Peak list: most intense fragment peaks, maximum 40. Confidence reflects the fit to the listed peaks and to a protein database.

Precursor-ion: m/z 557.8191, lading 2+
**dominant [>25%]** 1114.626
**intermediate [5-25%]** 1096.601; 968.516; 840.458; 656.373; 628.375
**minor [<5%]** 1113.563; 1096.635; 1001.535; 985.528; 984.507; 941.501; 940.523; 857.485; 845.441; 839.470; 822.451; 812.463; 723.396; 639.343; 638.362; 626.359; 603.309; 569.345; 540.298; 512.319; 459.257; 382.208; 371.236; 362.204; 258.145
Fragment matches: 362.204 -> y_3 +SQK | 459.257 -> y_4 +P | 603.309 -> y_6 +GS | 845.441 -> y_8 +EL | 1001.535 -> y_9 +R | 512.319 -> b_4 | 569.345 -> b_5 +G | 656.373 -> b_6 +S | 840.458 -> b_8 +PS | 968.516 -> b_9 +Q | 258.145 -> y_2-NH3 | 984.507 -> y_9-NH3 | 382.208 -> b_3-NH3 | 638.362 -> b_6-H2O | 639.343 -> b_6-NH3 | 822.451 -> b_8-H2O | 371.236 -> a_3 | 628.375 -> a_6 | 812.463 -> a_8 | 940.523 -> a_9 | 1114.626 -> precursor
Suggested sequence: IRELGSPSQK
Probability correct: 0.99
Competing matches: none in contention
Calculated monoisotopic mass: 1113.6142 Da | Mass error: +8.4 ppm | Share of listed intensity explained: 87% | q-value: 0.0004 | Neutral mass: 1113.624 Da | Specificity: one end was not made by the enzyme | Order not shown by the fragments: E3-L4

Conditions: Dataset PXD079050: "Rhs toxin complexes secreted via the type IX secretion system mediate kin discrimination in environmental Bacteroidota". Organism(s): Chryseobacterium nematophagum. Sample conditions: material: culture supernatant (secreted proteins); genotype: wild type; time: overnight culture; extract: TCA precipitation. Protease for the digest: trypsin. What were the spectra measured on? timsTOF HT.